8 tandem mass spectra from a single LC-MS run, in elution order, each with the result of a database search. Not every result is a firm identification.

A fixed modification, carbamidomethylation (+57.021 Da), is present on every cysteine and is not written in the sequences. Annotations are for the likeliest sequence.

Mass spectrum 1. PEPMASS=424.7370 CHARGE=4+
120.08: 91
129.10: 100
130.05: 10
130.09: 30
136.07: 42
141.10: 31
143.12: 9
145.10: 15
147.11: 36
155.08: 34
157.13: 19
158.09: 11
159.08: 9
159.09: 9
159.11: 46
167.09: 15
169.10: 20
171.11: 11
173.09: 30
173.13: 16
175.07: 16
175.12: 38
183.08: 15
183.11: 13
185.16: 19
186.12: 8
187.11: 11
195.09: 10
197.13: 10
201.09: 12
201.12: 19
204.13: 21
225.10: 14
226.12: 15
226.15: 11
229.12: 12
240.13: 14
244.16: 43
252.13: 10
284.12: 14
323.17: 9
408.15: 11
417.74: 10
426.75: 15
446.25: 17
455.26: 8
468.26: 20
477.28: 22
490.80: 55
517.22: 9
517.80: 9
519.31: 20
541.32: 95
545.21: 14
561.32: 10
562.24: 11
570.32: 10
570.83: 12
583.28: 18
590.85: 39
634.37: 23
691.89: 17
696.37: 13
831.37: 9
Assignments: no ion series assigned
ID: unidentified

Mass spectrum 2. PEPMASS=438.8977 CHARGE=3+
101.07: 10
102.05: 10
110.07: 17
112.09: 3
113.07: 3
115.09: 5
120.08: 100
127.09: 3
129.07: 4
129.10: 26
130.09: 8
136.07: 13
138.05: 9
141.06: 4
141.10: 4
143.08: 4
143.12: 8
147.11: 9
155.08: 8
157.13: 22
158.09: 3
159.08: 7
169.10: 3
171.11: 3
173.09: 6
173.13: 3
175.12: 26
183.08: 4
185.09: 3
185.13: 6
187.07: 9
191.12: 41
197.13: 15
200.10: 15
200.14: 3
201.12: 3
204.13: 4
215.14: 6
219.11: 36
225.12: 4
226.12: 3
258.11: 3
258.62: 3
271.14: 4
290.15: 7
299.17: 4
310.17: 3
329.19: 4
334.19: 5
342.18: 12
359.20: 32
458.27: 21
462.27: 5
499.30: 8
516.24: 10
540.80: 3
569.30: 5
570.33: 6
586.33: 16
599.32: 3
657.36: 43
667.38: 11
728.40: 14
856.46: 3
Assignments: no ion series assigned
ID: no reliable match

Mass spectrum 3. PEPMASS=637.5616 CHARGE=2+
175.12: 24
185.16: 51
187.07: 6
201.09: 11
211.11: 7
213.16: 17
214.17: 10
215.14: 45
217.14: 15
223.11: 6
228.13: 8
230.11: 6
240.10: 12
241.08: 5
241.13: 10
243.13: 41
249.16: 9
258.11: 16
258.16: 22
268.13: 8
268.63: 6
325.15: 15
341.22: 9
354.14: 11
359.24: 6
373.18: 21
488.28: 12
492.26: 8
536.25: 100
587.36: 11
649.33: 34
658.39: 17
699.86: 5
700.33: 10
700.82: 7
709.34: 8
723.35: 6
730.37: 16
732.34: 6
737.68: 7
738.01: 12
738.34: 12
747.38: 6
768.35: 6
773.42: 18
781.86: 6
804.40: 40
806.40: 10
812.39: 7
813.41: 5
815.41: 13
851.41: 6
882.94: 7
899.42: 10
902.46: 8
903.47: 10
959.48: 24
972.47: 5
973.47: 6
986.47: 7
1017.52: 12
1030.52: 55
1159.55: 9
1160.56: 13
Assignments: no ion series assigned
ID: no confident match
Seems to contain ions of: IEAGEDAVEIAR (2+), giving y1 175.12, b2 243.13, y3 359.24, y4 488.28, y5 587.36, y6 658.39, y7 773.42, y8 902.46, y9 959.48, y10 1030.52, y11 1159.55

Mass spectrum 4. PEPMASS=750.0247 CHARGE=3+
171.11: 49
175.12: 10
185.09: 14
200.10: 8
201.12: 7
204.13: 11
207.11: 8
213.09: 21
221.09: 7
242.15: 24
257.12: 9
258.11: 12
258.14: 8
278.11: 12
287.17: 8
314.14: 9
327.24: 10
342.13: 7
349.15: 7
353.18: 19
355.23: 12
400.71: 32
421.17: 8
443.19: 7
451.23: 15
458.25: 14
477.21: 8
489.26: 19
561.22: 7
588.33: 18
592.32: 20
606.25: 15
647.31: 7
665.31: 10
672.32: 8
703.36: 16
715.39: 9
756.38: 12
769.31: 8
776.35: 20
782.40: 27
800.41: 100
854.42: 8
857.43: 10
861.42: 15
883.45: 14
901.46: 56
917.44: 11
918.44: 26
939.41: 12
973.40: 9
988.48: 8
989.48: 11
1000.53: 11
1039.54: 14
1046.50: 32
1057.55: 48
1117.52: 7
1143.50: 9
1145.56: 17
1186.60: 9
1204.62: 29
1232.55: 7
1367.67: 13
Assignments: no ion series assigned
ID: not identified

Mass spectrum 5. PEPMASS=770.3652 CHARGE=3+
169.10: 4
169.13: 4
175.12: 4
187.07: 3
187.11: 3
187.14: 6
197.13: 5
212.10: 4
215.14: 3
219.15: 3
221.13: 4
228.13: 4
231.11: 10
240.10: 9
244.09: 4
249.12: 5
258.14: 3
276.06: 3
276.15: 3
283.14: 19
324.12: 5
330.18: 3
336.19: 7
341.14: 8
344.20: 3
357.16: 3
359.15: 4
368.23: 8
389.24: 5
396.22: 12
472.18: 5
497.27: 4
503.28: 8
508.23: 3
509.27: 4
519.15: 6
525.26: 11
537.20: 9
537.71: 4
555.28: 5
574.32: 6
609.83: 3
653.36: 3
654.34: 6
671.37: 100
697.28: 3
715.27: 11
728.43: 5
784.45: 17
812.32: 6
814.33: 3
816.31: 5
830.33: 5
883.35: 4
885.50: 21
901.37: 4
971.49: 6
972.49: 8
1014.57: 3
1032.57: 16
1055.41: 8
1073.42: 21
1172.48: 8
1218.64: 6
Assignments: no ion series assigned
ID: none found

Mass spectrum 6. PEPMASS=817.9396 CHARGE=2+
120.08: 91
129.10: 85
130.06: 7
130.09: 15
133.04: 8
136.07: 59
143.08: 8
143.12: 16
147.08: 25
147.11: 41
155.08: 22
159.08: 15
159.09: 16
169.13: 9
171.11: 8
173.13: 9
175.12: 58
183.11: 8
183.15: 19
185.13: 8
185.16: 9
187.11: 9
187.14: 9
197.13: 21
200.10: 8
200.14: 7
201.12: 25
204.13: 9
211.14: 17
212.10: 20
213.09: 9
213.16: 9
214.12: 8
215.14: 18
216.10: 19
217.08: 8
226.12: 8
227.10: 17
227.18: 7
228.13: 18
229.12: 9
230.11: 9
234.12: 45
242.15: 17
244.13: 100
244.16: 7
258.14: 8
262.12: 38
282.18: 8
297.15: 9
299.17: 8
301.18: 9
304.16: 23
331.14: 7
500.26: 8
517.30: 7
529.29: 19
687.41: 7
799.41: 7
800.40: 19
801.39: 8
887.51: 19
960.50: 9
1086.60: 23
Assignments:
y1 +K: 147.11
y4 +QLE: 517.30
y6 +AV: 687.41
y8 +SL: 887.51
y10 +AQ: 1086.60
b2 +NF: 262.12
y1-H2O: 129.10
y1-NH3: 130.09
y2-H2O: 258.14
y4-NH3: 500.26
b3-H2O: 331.14
a2: 234.12
int(VAQ): 299.17
immonium F: 120.08
ID: NFSTVAQSLAVQLEK, 0.75

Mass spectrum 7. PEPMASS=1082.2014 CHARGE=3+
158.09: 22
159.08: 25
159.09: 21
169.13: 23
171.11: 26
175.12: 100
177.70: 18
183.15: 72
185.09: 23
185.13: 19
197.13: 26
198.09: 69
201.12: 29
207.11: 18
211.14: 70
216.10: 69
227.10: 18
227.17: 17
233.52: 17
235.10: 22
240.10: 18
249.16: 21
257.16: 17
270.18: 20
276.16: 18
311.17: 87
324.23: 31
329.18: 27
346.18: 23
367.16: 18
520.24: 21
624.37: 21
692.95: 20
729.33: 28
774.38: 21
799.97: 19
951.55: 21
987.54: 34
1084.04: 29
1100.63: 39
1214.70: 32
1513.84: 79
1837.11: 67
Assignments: no ion series assigned
ID: no peptide assigned

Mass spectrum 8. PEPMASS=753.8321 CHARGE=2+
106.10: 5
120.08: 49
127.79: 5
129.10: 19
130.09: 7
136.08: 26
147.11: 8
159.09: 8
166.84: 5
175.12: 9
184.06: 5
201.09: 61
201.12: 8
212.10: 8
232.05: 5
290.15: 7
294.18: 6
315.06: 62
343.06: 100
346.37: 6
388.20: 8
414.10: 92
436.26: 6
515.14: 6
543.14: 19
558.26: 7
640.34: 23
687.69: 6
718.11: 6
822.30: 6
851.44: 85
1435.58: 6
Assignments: no ion series assigned
ID: unassigned

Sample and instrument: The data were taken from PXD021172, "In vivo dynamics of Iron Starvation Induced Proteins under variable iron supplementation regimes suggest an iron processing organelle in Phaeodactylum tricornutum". Source species: Phaeodactylum tricornutum. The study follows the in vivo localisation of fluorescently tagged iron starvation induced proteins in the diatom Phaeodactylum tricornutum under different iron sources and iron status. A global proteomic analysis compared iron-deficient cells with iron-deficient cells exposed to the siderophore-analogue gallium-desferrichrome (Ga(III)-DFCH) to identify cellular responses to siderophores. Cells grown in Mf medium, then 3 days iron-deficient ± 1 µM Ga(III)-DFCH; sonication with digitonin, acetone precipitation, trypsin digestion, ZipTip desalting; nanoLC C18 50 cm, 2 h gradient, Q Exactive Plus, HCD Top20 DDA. Recorded for this sample: material: cells. Proteolysis: trypsin. Instrument = Q Exactive Plus.